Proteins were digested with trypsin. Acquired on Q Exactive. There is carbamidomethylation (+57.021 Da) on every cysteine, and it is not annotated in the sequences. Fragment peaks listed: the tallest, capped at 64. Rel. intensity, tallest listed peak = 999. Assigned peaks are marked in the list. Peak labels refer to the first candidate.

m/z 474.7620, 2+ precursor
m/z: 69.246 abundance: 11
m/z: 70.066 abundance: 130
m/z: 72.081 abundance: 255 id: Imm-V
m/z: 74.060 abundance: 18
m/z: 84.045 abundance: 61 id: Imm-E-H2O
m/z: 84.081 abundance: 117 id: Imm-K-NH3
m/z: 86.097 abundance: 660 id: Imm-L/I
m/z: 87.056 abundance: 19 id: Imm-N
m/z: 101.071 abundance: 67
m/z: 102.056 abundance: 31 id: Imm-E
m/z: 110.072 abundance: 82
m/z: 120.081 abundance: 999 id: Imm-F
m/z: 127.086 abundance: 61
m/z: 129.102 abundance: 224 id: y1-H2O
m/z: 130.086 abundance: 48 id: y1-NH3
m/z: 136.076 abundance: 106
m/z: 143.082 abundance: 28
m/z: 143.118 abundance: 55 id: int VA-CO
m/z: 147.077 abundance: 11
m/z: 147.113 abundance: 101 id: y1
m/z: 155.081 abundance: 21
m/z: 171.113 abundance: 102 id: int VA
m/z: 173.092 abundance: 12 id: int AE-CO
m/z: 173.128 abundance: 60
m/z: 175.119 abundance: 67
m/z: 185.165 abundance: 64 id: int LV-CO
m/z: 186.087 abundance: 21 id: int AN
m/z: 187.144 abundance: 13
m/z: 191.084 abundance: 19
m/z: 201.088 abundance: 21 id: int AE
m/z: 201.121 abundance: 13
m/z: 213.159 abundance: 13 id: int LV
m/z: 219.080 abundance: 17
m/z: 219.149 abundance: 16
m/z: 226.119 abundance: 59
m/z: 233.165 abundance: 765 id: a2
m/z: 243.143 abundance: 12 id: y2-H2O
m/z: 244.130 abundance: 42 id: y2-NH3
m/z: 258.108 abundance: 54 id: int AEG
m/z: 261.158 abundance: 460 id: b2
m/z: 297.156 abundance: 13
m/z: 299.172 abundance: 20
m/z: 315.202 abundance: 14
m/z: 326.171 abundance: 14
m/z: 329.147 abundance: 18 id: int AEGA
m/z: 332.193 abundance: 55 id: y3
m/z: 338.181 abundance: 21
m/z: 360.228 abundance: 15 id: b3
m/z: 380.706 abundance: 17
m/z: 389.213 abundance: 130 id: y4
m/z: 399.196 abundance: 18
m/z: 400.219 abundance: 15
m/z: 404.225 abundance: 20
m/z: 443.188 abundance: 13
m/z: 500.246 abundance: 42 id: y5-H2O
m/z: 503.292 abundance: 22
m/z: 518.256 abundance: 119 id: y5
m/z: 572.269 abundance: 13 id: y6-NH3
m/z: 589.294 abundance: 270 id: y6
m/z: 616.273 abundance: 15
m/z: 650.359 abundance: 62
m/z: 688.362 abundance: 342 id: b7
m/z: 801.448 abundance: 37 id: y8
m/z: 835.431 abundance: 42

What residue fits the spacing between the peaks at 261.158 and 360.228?
Gap of 99.070 observed, consistent with residue mass 99.068 for valine (V).

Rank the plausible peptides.
#1 FLVAEGANK, 0.99

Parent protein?
RING-type E3 ubiquitin transferase (DPMN_118837, A0A9D4GKV6), residues 569 to 577 (not unique: other genes encoding it, 1).

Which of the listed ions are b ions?
b2, b3 and b7.

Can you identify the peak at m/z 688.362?
The ion observed at m/z 688.362 is b7. It represents the first 7 residues (FLVAEGA), charge 1+.

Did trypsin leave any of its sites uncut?
Missed cleavages: none.